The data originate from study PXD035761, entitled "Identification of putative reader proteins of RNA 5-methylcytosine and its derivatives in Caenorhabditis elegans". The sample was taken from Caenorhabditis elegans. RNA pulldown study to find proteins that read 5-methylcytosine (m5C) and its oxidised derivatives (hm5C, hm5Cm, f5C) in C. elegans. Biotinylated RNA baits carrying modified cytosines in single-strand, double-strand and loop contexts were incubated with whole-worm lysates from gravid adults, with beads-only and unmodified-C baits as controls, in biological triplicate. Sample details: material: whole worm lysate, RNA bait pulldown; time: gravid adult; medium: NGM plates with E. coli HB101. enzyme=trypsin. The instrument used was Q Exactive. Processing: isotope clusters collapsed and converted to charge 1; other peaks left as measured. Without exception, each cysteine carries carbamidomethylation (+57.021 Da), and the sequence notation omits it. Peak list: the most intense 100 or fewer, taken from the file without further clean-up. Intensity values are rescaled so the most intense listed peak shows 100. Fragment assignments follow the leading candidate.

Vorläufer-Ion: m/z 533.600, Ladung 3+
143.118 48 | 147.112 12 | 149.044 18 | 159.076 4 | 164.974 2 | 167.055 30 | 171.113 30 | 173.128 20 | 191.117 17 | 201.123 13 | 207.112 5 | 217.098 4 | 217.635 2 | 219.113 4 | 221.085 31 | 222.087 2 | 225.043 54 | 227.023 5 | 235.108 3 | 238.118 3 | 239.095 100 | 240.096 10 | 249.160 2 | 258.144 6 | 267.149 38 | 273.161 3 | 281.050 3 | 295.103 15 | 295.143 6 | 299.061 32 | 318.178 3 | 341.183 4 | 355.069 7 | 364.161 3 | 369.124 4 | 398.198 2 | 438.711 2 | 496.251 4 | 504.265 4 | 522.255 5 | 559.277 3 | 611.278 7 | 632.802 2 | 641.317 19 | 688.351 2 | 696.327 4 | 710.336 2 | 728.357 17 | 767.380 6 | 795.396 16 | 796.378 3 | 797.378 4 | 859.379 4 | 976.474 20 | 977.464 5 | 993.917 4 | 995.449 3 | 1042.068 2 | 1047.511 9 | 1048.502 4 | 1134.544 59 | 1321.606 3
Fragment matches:
| m/z | ion |
|---|---|
| 147.112 | y1 |
| 504.265 | y4 |
| 641.317 | y5 |
| 728.357 | y6 |
| 976.474 | y8 |
| 1047.511 | y9 |
| 1134.544 | y10 |
| 171.113 | b2 |
| 318.178 | b3 |
| 258.144 | y2-H2O |
| 632.802 | y11-NH3²⁺ |
| 143.118 | a2 |
Candidate: VAFFSATFSHEVEK
ID confidence: secure
Modifications: none
Molecular formula: C75H107N17O22
Monoisotopic mass: 1597.7777 Da
Explained intensity: 30%
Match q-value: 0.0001
From protein: Probable ATP-dependent RNA helicase DDX52 (ddx-52, Q21736)
Location: 310-323
Order not fixed by the main ion series: V1-A2, T7-F8, E11-E13